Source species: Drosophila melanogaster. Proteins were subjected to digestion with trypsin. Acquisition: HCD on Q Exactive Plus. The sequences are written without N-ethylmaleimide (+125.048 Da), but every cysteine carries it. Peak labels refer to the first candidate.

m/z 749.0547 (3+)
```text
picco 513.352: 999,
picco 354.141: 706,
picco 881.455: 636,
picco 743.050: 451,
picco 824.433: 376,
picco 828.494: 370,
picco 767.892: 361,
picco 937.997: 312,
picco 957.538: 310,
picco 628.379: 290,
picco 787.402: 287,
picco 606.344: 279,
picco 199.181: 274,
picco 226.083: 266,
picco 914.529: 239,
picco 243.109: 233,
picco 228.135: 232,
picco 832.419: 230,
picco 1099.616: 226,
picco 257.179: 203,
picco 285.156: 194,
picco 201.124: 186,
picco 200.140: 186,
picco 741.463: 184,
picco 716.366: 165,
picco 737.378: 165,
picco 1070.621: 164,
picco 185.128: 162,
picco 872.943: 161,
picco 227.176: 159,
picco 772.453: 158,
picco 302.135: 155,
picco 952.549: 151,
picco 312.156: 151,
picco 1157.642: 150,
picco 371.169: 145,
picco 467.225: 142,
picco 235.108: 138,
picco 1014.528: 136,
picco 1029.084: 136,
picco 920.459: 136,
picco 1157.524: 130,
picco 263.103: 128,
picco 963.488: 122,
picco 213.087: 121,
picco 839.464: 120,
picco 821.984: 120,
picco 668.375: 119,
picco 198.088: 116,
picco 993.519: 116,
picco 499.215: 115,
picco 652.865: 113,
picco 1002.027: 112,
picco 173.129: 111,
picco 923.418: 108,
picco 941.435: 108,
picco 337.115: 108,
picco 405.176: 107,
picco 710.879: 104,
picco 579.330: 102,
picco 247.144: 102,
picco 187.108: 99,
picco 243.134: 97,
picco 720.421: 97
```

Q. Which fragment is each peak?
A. y4+ (513.352); y4++ (257.179); y5+ (628.379); y6+ (741.463); y7+ (828.494); y8+ (957.538); y9+ (1070.621); y10++ (579.330); y11++ (652.865); y13++ (767.892); y14++ (824.433); y15++ (881.455); y16++ (937.997); y17++ (1002.027); b2+ (243.109); b3+ (371.169); b8+ (941.435); y3-NH3++ (200.140); y15-NH3++ (872.943); y17-NH3++ (993.519); b2-NH3+ (226.083); b3-NH3+ (354.141); b4-NH3+ (467.225); b8-H2O+ (923.418); b10-H2O+ (1157.524); parent-H2O+++ (743.050); int(SL-CO) (173.129); int(SL) (201.124); int(DP) (213.087); int(LN) (228.135); int(FS) (235.108); int(LE) (243.134); int(DF) (263.103)

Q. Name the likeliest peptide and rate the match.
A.
1) QNQLNLDDFSLESLDPLRK (0.99)